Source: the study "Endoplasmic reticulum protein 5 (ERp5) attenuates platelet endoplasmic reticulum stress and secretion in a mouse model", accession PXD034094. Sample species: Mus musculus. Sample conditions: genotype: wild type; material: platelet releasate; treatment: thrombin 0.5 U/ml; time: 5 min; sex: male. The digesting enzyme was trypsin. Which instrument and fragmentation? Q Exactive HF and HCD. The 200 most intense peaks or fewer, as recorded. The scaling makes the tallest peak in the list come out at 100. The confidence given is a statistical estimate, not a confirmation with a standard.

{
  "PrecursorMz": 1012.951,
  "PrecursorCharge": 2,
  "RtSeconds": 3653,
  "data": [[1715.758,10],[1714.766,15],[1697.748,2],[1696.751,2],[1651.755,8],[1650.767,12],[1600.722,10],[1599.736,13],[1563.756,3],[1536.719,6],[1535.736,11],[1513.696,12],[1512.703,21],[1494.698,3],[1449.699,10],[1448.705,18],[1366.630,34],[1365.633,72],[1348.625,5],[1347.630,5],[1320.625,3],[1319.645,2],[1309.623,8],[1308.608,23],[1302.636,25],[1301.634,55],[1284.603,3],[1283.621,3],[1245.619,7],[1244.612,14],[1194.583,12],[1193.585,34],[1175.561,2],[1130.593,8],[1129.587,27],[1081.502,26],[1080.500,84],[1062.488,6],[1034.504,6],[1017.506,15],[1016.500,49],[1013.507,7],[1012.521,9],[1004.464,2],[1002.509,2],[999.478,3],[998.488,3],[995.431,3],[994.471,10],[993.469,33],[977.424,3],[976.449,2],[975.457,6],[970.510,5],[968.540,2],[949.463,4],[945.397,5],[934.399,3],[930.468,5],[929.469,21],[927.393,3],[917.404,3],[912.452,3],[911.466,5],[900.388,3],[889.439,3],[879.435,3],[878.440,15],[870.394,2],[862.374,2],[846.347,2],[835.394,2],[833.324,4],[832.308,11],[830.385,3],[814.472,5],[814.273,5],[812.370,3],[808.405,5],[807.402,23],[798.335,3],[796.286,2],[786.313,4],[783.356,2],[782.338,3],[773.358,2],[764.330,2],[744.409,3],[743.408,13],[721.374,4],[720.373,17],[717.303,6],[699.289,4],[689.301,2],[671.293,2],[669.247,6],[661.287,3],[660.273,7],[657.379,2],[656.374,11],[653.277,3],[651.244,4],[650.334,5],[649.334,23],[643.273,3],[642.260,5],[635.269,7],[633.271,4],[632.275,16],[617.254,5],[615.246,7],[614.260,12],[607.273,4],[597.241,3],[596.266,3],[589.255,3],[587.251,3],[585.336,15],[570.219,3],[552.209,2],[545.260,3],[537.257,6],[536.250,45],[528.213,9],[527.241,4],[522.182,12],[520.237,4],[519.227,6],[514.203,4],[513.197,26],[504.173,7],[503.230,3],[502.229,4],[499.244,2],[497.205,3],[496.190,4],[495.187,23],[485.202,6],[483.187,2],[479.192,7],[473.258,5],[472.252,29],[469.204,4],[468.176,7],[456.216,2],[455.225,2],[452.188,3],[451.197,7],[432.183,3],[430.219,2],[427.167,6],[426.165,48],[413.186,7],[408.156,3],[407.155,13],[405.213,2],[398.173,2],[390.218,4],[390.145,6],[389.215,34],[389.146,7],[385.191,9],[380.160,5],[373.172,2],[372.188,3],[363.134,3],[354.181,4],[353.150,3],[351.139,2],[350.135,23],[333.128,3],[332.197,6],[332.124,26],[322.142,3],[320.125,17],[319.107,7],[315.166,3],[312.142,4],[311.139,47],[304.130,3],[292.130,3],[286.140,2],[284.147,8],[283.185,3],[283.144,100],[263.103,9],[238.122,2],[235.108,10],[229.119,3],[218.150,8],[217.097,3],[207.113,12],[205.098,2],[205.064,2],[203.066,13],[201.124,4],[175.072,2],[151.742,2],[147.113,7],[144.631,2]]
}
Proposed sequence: YFDSFGDLSS[Formyl]ASAIM[Oxidation]GNAK
Posterior probability: 0.90
Mods: formylation on S10 and oxidation on M15 | Calculated mass: 2023.8833 Da | Explained intensity: 79% | Bonds covered: 17 of 18 | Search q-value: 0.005 | Order not fixed by the main ion series: Y1-F2
Ions assigned:
| m/z | ion |
|---|---|
| 147.113 | y1 |
| 218.150 | y2 |
| 332.197 | y3 |
| 389.215 | y4 |
| 536.250 | y5 |
| 649.334 | y6 |
| 720.373 | y7 |
| 807.402 | y8 |
| 878.440 | y9 |
| 993.469 | y10 |
| 1080.500 | y11 |
| 1193.585 | y12 |
| 1308.608 | y13 |
| 1365.633 | y14 |
| 1512.703 | y15 |
| 1599.736 | y16 |
| 1714.766 | y17 |
| 311.139 | b2 |
| 426.165 | b3 |
| 513.197 | b4 |
| 660.273 | b5 |
| 832.308 | b7 |
| 945.397 | b8 |
| 201.124 | y2-NH3 |
| 315.166 | y3-NH3 |
| 372.188 | y4-NH3 |
| 472.252 | y5-CH4SO |
| 519.227 | y5-NH3 |
| 585.336 | y6-CH4SO |
| 656.374 | y7-CH4SO |
| 743.408 | y8-CH4SO |
| 929.469 | y10-CH4SO |
| 975.457 | y10-H2O |
| 1016.500 | y11-CH4SO |
| 1062.488 | y11-H2O |
| 1129.587 | y12-CH4SO |
| 1244.612 | y13-CH4SO |
| 1301.634 | y14-CH4SO |
| 1347.630 | y14-H2O |
| 1448.705 | y15-CH4SO |
| 1494.698 | y15-H2O |
| 1535.736 | y16-CH4SO |
| 1650.767 | y17-CH4SO |
| 1696.751 | y17-H2O |
| 495.187 | b4-H2O |
| 642.260 | b5-H2O |
| 927.393 | b8-H2O |
| 283.144 | a2 |
| 398.173 | a3 |
| 485.202 | a4 |
| 632.275 | a5 |
| 917.404 | a8 |
| 175.072 | DS-CO internal |
| 203.066 | DS internal |
| 205.064 | M[Oxidation]G internal |
| 205.098 | FG internal |
| 207.113 | SF-CO internal |
| 217.097 | SF-H2O internal |
| 229.119 | DL internal |
| 235.108 | SF internal |
| 263.103 | FD internal |
| 286.140 | GDL internal |
| 292.130 | SFG internal |
| 319.107 | M[Oxidation]GN internal |
| 320.125 | FGD internal |
| 332.124 | FDS-H2O internal |
| 350.135 | FDS internal |
| 373.172 | GDLS internal |
| 390.145 | M[Oxidation]GNA internal |
| 407.155 | DSFG internal |
| 497.205 | FDSF internal |
| 284.147 | a2 iso1 |
| 312.142 | b2 iso1 |
| 333.128 | FDS-H2O internal iso1 |
| 351.139 | FDS internal iso1 |
| 390.218 | y4 iso1 |
| 408.156 | DSFG internal iso1 |
| 427.167 | b3 iso1 |
| 473.258 | y5-CH4SO iso1 |
| 496.190 | b4-H2O iso1 |
| 514.203 | b4 iso1 |
| 537.257 | y5 iso1 |
| 650.334 | y6 iso1 |
| 657.379 | y7-CH4SO iso1 |
| 721.374 | y7 iso1 |
| 744.409 | y8-CH4SO iso1 |
| 808.405 | y8 iso1 |
| 930.468 | y10-CH4SO iso1 |
| 994.471 | y10 iso1 |
| 1017.506 | y11-CH4SO iso1 |
| 1081.502 | y11 iso1 |
| 1130.593 | y12-CH4SO iso1 |
| 1194.583 | y12 iso1 |
| 1245.619 | y13-CH4SO iso1 |
| 1302.636 | y14-CH4SO iso1 |
| 1309.623 | y13 iso1 |
| 1348.625 | y14-H2O iso1 |
| 1366.630 | y14 iso1 |
| 1449.699 | y15-CH4SO iso1 |
| 1513.696 | y15 iso1 |
| 1697.748 | y17-H2O iso1 |
| 1715.758 | y17 iso1 |